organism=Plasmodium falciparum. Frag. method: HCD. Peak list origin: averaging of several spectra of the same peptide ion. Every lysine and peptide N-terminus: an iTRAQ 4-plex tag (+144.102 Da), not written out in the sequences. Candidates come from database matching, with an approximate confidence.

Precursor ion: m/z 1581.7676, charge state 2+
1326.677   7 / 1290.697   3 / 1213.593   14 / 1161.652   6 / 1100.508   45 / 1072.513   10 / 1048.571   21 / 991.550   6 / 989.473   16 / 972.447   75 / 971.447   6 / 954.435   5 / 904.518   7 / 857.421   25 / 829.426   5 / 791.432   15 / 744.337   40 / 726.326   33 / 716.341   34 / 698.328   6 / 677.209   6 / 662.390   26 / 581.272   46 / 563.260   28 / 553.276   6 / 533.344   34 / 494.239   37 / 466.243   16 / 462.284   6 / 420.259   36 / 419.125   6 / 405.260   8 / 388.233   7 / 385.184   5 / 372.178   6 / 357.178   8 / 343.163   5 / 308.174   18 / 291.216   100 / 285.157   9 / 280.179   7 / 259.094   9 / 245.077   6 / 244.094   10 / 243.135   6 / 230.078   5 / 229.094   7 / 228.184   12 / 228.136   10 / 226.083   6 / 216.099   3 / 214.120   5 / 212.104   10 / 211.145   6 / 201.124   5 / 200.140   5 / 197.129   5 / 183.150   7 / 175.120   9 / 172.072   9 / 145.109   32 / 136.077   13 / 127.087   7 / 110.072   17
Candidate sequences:
#1 YGESYLDQILNGMDEELGSLEELEK (prob. 99%)
Molecular formula: C132[13C]6H216N30[15N]2O50S; Residues the ladder does not order: G2-E3, N11-E15
Matched peaks:
1326.677   7 [b10] / 1290.697   3 [y10] / 1213.593   14 [b9] / 1161.652   6 [y9] / 1100.508   45 [b8] / 1072.513   10 [a8] / 1048.571   21 [y8] / 991.550   6 [y7] / 989.473   16 [?] / 972.447   75 [b7] / 971.447   6 [?] / 954.435   5 [b7-H2O] / 904.518   7 [y6] / 857.421   25 [b6] / 829.426   5 [a6] / 791.432   15 [y5] / 744.337   40 [b5] / 726.326   33 [b5-H2O] / 716.341   34 [a5] / 698.328   6 [?] / 677.209   6 [?] / 662.390   26 [y4] / 581.272   46 [b4] / 563.260   28 [b4-H2O] / 553.276   6 [a4] / 533.344   34 [y3] / 494.239   37 [b3] / 466.243   16 [a3] / 462.284   6 [?] / 420.259   36 [y2] / 419.125   6 [?] / 405.260   8 [?] / 388.233   7 [?] / 385.184   5 [?] / 372.178   6 [internal EEL] / 357.178   8 [internal LDQ] / 343.163   5 [?] / 308.174   18 [b1] / 291.216   100 [y1] / 285.157   9 [internal LNG] / 280.179   7 [a1] / 259.094   9 [internal EE] / 245.077   6 [internal DE] / 244.094   10 [internal DQ] / 243.135   6 [internal EL] / 230.078   5 [?] / 229.094   7 [?] / 228.184   12 [?] / 228.136   10 [internal LN] / 226.083   6 [?] / 216.099   3 [internal DQ-CO] / 214.120   5 [?] / 212.104   10 [?] / 211.145   6 [?] / 201.124   5 [internal SL] / 200.140   5 [internal LN-CO] / 197.129   5 [?] / 183.150   7 [?] / 175.120   9 [?] / 172.072   9 [internal NG] / 145.109   32 [tag ion] / 136.077   13 [immonium Y] / 127.087   7 [?] / 110.072   17 [?]